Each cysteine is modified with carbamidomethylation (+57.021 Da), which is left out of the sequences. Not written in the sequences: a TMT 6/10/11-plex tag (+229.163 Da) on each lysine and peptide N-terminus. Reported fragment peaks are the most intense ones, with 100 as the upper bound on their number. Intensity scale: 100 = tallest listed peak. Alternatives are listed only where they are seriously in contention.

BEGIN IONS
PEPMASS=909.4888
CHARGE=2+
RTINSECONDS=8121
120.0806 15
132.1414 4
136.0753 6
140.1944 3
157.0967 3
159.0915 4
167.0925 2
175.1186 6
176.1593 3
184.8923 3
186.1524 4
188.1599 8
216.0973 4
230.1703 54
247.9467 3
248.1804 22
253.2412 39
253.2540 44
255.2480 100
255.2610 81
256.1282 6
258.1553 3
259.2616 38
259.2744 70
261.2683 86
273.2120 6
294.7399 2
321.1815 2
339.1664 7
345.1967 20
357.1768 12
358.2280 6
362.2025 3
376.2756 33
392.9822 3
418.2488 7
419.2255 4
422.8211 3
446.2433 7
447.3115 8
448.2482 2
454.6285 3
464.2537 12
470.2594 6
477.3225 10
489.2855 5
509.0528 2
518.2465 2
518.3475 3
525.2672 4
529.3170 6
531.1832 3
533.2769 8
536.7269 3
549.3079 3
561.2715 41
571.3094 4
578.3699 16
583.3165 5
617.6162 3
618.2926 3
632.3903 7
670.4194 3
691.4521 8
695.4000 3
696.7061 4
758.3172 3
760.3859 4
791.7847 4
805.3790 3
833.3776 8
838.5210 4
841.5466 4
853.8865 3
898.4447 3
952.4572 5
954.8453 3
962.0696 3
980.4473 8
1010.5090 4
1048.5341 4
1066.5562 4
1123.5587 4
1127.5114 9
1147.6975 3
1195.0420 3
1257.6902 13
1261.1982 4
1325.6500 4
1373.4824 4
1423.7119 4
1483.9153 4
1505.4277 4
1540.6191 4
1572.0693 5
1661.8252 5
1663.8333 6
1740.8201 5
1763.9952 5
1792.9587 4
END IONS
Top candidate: DTN(+0.98)GSQFFLTTK
Match probability: 98%
Formula: C76[13C]8H130N16[15N]2O26
Monoisotopic mass: 1816.9613 Da
Precursor mass error: +1.0 ppm
Share of listed intensity explained: 25%
Ion assignments:
  376.28 y1
  477.32 y2
  578.37 y3
  691.45 y4
  838.52 y5
  1257.69 y9
  345.20 b1
  446.24 b2
  561.27 b3
  618.29 b4
  833.38 b6
  980.45 b7
  1127.51 b8
  418.25 a2
  533.28 a3
  952.46 a7
  120.08 Imm-F
  230.17 cleaved tag

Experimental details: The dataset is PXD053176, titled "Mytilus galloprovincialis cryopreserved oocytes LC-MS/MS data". The specimen is from Mytilus galloprovincialis. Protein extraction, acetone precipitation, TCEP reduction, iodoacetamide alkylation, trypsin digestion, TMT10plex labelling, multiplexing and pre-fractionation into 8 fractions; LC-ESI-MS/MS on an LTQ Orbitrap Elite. The sample: material: oocytes; multiplexed conditions: seawater control, DMSO 1.5 M, ethylene glycol 1.5 M, each cryoprotectant with flash freezing or monitored slow freezing; fraction: 4. Cleavage enzyme: trypsin. These spectra were measured on LTQ Orbitrap Elite.